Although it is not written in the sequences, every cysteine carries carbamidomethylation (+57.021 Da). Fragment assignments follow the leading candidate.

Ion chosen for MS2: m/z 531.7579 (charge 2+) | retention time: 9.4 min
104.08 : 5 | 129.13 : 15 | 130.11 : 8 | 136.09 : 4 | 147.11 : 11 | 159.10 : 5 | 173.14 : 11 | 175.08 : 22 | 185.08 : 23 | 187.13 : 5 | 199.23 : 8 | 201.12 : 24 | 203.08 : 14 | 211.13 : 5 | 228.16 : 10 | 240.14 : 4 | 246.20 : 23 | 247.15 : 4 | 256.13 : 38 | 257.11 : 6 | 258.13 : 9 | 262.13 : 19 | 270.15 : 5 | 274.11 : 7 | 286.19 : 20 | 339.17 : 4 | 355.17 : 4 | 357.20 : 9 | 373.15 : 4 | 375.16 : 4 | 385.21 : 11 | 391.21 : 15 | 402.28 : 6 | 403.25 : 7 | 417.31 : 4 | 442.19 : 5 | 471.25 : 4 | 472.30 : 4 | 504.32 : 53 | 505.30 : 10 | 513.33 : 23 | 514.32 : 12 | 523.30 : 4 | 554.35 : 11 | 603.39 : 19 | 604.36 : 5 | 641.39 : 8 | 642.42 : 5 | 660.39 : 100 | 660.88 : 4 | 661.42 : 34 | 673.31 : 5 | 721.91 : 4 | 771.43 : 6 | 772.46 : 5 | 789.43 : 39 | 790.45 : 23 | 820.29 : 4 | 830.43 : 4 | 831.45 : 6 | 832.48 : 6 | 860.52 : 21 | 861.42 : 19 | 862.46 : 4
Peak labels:
y2	262.13
y3	391.21
y4	504.32
y5	603.39
y6	660.39
y7	789.43
y8	860.52
b2	203.08
b3	274.11
b4	403.25
y3-H2O	373.15
y7-H2O	771.43
b2-H2O	185.08
b3-H2O	256.13
b4-H2O	385.21
b5-H2O	442.19
a3	246.20
a4	375.16
a2 or y1	175.08
y4 iso1	505.30
y5 iso1	604.36
y7 iso1	790.45
Sequence: DSAEGVIESR 99%
Mods: none
Molecular formula: C42H71N13O19
Precursor error: +2.2 ppm
Matched intensity: 57%
Source protein: Lysine biosynthesis enzyme LysX (Nmar_1295, A9A1L2)
Neutral mass: 1061.501 Da
Order not shown by the fragments: D1-S2, S9-R10

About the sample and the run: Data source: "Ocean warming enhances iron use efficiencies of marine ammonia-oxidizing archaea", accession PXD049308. Taxon: Nitrosopumilus maritimus SCM1. Conditions of this sample: strain: SCM1; material: whole cells; medium: trace metal clean medium with 1 mM ammonia. Digested with trypsin. Instrument for these spectra: Orbitrap Fusion. Low-resolution MS/MS; allow 0.5 m/z on fragment masses.